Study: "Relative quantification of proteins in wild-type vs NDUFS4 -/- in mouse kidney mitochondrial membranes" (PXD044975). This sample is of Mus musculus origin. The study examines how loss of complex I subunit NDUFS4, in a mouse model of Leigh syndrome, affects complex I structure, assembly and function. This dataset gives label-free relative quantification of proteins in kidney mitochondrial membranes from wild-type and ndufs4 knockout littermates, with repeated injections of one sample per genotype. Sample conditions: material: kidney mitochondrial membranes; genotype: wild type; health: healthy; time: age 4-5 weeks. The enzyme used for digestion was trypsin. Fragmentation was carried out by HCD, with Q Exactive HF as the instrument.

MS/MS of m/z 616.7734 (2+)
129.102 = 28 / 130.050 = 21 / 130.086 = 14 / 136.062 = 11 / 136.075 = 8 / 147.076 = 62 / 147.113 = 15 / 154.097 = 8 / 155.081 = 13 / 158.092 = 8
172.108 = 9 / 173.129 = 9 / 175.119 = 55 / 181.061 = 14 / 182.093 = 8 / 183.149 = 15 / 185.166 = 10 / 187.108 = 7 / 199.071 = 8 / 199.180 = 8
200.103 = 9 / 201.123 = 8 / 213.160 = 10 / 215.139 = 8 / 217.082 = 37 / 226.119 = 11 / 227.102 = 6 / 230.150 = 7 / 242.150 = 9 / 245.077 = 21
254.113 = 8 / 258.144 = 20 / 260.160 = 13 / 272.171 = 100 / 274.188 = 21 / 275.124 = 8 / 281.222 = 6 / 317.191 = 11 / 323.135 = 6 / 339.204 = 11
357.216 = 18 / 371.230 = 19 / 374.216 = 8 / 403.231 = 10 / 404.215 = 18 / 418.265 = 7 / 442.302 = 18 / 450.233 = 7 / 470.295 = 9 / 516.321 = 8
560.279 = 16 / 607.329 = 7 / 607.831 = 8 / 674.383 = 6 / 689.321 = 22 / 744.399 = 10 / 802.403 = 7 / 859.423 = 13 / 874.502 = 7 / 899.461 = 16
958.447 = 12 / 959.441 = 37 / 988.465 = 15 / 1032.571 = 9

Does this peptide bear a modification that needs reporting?
None.

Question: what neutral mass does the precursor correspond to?
1231.532 Da, obtained as 2 × (m/z − 1.00728).

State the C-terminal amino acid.
The residue is arginine (R).

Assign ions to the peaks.
* 175.12 = y1
* 274.19 = y2
* 403.23 = y3
* 516.32 = y4
* 744.40 = y6
* 859.42 = y7
* 988.47 = y8
* 245.08 = b2
* 158.09 = y1-NH3
* 217.08 = a2

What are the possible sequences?
DEEDNNLEVR [very high, 99%]

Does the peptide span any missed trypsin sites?
No.

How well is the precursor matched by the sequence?
Calculated m/z 616.7731 implies an error of +0.5 ppm.

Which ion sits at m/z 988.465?
The ion y8 accounts for m/z 988.465: the last 8 residues (EDNNLEVR), charge 1+.